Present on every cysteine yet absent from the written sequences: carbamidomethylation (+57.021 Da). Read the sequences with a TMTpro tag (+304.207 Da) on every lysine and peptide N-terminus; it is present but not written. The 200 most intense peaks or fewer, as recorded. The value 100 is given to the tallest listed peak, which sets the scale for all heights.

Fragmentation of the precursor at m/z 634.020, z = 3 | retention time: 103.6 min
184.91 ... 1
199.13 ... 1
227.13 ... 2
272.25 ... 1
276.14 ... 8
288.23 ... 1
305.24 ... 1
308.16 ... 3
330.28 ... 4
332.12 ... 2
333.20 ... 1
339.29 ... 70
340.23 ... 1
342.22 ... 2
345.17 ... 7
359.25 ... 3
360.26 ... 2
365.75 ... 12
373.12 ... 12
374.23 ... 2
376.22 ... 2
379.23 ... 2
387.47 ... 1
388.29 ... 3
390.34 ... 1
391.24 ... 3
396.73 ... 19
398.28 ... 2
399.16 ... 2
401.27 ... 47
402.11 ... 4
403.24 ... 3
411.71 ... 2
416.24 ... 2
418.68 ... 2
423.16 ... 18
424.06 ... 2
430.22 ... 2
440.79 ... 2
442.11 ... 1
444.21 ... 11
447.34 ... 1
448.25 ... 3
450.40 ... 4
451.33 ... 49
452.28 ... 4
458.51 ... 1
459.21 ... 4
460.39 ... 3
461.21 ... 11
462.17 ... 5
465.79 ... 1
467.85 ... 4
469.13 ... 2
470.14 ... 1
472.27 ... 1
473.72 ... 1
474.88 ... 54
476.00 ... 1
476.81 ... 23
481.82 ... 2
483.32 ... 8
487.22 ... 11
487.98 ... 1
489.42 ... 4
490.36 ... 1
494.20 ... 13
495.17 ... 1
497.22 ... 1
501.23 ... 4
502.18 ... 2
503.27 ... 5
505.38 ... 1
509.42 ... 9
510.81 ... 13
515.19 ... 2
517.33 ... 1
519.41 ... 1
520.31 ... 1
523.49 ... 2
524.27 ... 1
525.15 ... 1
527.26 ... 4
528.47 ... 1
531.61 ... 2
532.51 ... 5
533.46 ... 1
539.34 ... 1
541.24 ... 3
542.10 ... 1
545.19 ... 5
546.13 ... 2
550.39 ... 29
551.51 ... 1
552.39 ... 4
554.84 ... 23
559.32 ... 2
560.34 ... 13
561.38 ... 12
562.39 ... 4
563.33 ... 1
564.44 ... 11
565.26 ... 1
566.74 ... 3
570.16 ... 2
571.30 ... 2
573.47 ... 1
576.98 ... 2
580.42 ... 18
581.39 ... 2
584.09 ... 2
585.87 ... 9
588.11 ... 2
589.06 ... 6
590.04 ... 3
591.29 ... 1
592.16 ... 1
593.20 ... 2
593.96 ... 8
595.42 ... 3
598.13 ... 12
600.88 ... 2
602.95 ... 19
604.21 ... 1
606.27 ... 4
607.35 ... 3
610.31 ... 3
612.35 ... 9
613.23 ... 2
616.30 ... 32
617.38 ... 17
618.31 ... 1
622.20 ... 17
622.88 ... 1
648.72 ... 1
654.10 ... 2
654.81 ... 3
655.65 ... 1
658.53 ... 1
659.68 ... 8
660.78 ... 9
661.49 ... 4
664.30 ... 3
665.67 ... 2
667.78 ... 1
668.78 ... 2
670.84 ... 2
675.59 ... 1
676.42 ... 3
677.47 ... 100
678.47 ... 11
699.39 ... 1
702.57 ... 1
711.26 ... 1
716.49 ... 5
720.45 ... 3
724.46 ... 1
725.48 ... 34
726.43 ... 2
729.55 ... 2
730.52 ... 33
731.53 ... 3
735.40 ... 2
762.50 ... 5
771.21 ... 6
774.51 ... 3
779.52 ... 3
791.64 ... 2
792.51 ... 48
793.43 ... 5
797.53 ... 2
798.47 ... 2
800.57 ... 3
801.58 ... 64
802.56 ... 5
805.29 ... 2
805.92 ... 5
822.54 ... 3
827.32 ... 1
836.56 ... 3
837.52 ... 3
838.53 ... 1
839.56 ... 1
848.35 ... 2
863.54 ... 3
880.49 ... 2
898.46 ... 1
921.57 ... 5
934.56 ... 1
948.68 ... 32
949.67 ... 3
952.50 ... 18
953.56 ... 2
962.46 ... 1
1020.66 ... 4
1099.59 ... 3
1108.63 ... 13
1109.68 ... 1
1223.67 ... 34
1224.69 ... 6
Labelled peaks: y1+ 451.33, y2+ 580.42, y3+ 677.47, y3++ 339.29, y4+ 792.51, y4++ 396.73, y5+ 952.50, y5++ 476.81, y6+ 1099.59, y6++ 550.39, y7++ 585.87, b1+ 376.22, b2+ 489.42, b3+ 560.34, b5+ 730.52, b5++ 365.75, b6+ 801.58, b6++ 401.27, b7+ 948.68, b7++ 474.88, b8+ 1108.63, b8++ 554.84, b9+ 1223.67, b9++ 612.35, b10++ 660.78, b11++ 725.48, y4-H2O+ 774.51, y1+ isotope 452.28, b2+ isotope 490.36, y2+ isotope 581.39, y3+ isotope 678.47, b5+ isotope 731.53, y4+ isotope 793.43, b6+ isotope 802.56, b7+ isotope 949.67, y5+ isotope 953.56, b8+ isotope 1109.68, b9+ isotope 1224.69
Candidate: ALAGLAFCDPEK - high
Elemental formula: C73[13C]14H140N16[15N]4O24S
Calculated monoisotopic mass: 1899.0421 Da
Matched intensity: 59%
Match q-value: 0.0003
Taxon: Homo sapiens
Precursor neutral mass: 1899.038 Da
Order not fixed by the main ion series: G4-L5

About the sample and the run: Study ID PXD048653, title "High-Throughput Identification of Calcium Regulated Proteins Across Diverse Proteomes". The sample comes from Homo sapiens. Conditions of this sample: strain: HEK293T; material: cell lysate, soluble fraction after heating; treatment: thermal gradient 42-62 °C (PISA); fraction: 2. Digestion enzyme: trypsin. Tandem mass spectra were obtained on Orbitrap Eclipse by means of CID fragmentation. Fragments were measured at unit resolution, so match them within 0.5 m/z.